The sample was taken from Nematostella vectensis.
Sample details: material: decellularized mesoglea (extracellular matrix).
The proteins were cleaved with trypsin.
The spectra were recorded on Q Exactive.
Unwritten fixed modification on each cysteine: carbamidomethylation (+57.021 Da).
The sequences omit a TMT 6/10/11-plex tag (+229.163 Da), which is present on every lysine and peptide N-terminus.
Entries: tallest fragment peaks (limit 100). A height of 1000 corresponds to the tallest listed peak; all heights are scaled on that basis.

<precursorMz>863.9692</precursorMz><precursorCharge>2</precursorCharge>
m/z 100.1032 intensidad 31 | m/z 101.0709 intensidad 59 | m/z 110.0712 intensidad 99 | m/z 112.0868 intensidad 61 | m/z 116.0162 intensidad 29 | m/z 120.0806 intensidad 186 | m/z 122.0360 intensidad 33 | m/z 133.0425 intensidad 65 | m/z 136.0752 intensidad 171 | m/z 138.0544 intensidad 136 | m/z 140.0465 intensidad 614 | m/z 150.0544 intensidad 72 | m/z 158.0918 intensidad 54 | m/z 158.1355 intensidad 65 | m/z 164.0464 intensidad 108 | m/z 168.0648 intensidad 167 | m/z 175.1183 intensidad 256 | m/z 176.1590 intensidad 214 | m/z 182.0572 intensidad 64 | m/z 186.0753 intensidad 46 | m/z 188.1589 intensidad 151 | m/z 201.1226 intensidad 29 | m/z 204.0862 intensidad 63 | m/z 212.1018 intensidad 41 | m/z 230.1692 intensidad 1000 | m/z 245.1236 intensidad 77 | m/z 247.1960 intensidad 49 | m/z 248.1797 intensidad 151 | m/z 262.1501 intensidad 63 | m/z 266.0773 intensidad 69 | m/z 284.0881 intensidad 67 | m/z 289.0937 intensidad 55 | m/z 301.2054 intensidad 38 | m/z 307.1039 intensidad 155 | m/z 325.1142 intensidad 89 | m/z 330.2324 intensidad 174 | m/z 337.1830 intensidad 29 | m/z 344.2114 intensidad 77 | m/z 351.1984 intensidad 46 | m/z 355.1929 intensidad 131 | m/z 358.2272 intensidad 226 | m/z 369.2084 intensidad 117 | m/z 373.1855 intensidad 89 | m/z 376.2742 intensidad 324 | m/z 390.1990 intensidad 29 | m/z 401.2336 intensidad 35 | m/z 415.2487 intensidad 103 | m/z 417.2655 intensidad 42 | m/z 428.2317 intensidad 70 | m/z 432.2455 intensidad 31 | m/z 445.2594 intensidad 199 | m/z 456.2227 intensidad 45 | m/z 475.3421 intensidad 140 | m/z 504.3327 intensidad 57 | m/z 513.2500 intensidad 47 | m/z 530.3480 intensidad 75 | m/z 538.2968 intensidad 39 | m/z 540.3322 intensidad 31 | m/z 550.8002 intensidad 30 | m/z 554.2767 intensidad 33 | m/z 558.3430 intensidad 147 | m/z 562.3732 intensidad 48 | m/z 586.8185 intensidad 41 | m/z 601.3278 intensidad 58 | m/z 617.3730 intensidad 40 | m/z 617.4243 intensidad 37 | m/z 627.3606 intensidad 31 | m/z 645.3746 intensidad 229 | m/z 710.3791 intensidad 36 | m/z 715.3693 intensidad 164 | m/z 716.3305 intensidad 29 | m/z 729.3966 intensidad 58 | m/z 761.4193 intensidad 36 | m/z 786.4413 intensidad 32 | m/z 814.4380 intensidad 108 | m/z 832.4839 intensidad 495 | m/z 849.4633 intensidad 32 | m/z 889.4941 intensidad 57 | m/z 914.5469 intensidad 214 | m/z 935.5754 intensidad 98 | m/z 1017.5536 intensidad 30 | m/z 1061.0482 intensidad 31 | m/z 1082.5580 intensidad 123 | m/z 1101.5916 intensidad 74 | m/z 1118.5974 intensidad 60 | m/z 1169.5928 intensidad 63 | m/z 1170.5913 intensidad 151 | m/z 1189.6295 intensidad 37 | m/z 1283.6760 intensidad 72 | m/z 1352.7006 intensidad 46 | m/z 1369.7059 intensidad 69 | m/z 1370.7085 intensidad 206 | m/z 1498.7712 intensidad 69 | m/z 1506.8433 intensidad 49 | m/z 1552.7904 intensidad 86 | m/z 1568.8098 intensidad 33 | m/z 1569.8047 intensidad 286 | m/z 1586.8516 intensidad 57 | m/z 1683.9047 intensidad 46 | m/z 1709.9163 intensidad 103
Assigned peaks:
* 101.07 = imm(Q)
* 112.09 = imm(R-NH3)
* 120.08 = imm(F)
* 136.08 = imm(Y)
* 158.09 = y_1-NH3
* 175.12 = y_1
* 230.17 = intact tag
* 245.12 = y_2-NH3
* 262.15 = y_2
* 330.23 = a_1
* 358.23 = b_1
* 373.19 = int. PFQ
* 417.27 = a_2
* 428.23 = b_2-NH3
* 445.26 = b_2
* 530.35 = a_3
* 538.30 = y_4
* 540.33 = b_3-H2O
* 558.34 = b_3
* 627.36 = b_4-H2O
* 645.37 = b_4
* 710.38 = y_6
* 889.49 = b_6
* 1017.55 = b_7
* 1082.56 = y_9
* 1118.60 = b_8
* 1169.59 = y_10
* 1189.63 = b_9
* 1352.70 = b_10
* 1369.71 = y_12
ID: QSLSPFQTAYISR (confidence 99%)
Modifications: only the fixed ones
Monoisotopic mass: 1725.9253 Da
Source protein: Conserved oligomeric Golgi complex subunit 5 helical domain-containing protein (NEMVEDRAFT_v1g98402, A7RYX8)
Measured neutral mass: 1725.924 Da
Order taken from the database: P5-F6